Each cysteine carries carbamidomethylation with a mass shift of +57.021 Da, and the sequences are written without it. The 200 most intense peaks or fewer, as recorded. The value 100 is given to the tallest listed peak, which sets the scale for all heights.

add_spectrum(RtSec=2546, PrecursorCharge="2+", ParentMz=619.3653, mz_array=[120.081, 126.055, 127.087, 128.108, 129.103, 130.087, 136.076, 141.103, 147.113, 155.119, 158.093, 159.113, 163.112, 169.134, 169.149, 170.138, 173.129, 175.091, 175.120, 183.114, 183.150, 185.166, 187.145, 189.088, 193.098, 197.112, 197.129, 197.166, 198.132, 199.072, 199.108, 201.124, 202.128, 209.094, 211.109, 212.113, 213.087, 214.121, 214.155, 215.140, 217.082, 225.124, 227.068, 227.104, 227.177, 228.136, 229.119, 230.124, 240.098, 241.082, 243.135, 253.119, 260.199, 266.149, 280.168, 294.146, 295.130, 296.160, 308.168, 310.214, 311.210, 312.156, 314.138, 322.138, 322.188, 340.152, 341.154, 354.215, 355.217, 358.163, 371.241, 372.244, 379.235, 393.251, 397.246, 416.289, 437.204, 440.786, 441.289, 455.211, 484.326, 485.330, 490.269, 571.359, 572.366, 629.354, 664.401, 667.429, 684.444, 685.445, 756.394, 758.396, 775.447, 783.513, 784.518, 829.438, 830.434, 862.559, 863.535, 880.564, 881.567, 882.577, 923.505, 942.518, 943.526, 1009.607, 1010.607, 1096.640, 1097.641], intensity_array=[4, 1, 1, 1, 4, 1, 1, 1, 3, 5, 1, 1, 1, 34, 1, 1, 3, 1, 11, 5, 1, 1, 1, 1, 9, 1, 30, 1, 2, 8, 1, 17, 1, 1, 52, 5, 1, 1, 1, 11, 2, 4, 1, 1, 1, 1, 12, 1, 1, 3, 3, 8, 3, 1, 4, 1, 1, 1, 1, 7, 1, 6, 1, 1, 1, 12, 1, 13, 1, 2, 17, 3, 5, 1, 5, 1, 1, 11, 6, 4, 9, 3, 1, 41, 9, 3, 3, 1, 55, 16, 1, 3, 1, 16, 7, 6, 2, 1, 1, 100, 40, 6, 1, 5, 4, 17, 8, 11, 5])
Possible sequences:
1. (ac)-VSEPVLSLPVR [90%]
Modified residues: acetylation on the N-terminus
Theoretical neutral mass: 1236.7078 Da
Share of listed intensity explained: 81%
Bond coverage: 9 of 10
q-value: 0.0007
Protein match: RNA demethylase ALKBH5 (ALKBH5, Q6P6C2)
Position in protein: 239-249
Taxon: Homo sapiens
Measured neutral mass: 1236.716 Da
Order not fixed by the main ion series: P9-V10
Fragment ions: 158.093 y(1)-NH3 | 169.134 int. PV-CO | 170.138 int. PV-CO iso1 | 175.120 y(1) | 189.088 int. SE-CO | 197.129 int. PV | 198.132 int. PV iso1 | 199.072 int. SE-H2O | 199.108 int. EP-CO | 201.124 a(2) | 202.128 a(2) iso1 | 209.094 int. EP-H2O | 211.109 b(2)-H2O | 212.113 b(2)-H2O iso1 | 217.082 int. SE | 227.104 int. EP | 229.119 b(2) | 230.124 b(2) iso1 | 310.214 int. PVL | 314.138 int. SEP | 340.152 b(3)-H2O | 341.154 b(3)-H2O iso1 | 354.215 y(3)-NH3 | 355.217 y(3)-NH3 iso1 | 358.163 b(3) | 371.241 y(3) | 372.244 y(3) iso1 | 397.246 int. PVLS | 437.204 b(4)-H2O | 440.786 y(8)++ | 441.289 y(8)++ iso1 | 455.211 b(4) | 484.326 y(4) | 485.330 y(4) iso1 | 571.359 y(5) | 572.366 y(5) iso1 | 684.444 y(6) | 685.445 y(6) iso1 | 783.513 y(7) | 784.518 y(7) iso1 | 862.559 y(8)-H2O | 863.535 y(8)-NH3 | 880.564 y(8) | 881.567 y(8) iso1 | 882.577 y(8) iso2 | 1009.607 y(9) | 1010.607 y(9) iso1 | 1096.640 y(10) | 1097.641 y(10) iso1

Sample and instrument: Species sampled: Homo sapiens. The proteins underwent trypsin digestion. Acquired on Q Exactive with HCD.